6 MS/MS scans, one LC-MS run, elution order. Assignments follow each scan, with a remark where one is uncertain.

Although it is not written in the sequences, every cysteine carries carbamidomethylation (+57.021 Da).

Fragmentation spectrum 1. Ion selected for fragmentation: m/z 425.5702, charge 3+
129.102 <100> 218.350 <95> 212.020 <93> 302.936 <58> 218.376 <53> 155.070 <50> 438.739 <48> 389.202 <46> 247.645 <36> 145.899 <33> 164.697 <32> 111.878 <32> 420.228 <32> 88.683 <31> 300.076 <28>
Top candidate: NGVKVPGEYRR - 80% / another sequence or form - 20%
Fragment ions: 438.74 is y7++, 389.20 is y6++, 247.65 is y3++

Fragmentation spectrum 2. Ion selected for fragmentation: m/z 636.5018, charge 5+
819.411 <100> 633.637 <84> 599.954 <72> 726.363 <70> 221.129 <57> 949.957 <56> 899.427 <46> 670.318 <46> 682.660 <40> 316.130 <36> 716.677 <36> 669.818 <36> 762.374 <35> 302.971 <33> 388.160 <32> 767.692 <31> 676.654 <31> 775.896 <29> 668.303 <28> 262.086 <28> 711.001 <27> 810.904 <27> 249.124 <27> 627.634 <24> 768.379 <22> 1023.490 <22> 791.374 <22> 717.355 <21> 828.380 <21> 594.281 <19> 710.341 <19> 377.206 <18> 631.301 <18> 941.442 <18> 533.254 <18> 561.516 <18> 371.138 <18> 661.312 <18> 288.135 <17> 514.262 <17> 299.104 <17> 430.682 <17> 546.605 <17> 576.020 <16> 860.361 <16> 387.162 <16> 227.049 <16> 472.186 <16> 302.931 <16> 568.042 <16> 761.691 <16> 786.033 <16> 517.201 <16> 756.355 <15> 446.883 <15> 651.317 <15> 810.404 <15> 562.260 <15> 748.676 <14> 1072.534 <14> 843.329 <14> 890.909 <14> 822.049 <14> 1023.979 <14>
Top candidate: no reliable match

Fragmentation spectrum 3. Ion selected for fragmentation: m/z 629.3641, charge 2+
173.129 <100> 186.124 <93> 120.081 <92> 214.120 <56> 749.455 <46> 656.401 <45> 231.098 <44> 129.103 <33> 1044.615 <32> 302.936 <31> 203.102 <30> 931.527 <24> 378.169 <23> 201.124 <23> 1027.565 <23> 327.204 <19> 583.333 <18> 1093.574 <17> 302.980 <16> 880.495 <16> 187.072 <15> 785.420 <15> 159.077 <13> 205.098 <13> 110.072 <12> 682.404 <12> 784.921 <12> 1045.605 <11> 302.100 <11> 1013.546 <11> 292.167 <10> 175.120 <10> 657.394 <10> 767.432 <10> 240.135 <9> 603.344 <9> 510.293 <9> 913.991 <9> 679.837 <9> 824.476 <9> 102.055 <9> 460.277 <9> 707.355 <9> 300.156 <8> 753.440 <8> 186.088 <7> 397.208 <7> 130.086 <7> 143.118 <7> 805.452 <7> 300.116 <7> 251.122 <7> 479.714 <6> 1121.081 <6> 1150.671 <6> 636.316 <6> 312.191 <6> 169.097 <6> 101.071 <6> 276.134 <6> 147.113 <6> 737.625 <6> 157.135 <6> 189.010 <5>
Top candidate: NVIFQPVAELK - 80% / another sequence or form - 20%
Fragment ions: 186.12 is a2, 120.08 is imm F, 214.12 is b2, 656.40 is y6, 129.10 is y1-H2O, 1044.62 is y9, 931.53 is y8, 327.20 is b3, 767.43 is y7-NH3, 510.29 is int(PVAEL), 102.06 is imm E, 460.28 is y4, 300.16 is int(VAE), 397.21 is int(PVAE), 130.09 is y1-NH3, 101.07 is imm Q, 147.11 is y1
Probable co-eluting peptide: SIFGEDALANVSIEKPIHQGPDAAVTGHIR (5+), giving 175.12 is y1, 201.12 is b2, 583.33 is y5, 682.40 is y6, 753.44 is y7, 824.48 is y8, 1093.57 is y11

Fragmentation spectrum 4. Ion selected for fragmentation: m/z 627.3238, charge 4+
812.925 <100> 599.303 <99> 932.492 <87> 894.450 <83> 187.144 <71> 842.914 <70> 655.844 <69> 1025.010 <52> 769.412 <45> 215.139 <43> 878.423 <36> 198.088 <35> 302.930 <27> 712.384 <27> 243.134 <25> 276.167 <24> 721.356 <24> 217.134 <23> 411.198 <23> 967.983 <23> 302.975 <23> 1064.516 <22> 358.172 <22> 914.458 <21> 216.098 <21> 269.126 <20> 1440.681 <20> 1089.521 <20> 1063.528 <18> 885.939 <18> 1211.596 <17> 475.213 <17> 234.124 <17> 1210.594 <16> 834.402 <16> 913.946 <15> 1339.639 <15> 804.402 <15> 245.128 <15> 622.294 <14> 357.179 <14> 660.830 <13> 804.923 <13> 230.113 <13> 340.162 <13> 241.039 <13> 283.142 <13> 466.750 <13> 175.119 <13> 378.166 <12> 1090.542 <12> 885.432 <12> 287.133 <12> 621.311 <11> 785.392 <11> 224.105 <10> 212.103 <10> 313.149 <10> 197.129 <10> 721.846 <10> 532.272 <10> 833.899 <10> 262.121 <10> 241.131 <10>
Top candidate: unassigned

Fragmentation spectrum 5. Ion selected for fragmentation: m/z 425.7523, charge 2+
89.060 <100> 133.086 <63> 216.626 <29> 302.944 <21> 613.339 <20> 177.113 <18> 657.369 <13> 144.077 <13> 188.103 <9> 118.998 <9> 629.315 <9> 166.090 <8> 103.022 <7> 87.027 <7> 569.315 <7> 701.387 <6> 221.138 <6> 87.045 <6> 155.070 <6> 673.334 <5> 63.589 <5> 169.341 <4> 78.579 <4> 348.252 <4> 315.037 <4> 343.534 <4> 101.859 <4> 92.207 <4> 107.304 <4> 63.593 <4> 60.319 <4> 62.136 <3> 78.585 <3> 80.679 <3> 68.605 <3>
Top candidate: no peptide assigned

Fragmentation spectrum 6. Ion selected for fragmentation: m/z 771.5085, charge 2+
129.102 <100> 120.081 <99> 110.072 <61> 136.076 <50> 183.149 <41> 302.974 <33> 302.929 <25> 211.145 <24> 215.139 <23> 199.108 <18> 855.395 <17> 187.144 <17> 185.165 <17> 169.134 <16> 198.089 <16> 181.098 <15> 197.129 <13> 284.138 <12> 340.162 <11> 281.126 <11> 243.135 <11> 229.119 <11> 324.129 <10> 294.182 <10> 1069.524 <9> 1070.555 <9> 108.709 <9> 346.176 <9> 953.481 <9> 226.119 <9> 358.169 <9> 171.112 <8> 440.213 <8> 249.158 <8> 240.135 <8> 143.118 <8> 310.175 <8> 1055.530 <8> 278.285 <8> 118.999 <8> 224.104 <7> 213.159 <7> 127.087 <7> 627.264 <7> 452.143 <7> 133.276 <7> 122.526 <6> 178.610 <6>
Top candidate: unknown

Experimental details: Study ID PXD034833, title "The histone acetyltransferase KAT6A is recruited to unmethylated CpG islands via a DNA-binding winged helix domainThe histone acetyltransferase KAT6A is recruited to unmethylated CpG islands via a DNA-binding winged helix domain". Sample species: Homo sapiens. Affinity purification–mass spectrometry to identify interaction partners of the histone acetyltransferase KAT6A. FLAG-HA-tagged wild-type KAT6A, a winged helix WH1 KQ-AA DNA-binding mutant and a FLAG-HA-GFP control were stably expressed in HEK293 cells and immunoprecipitated, in biological triplicates. The proteins were cleaved with trypsin. MS instrument: Q Exactive HF | fragmentation: HCD.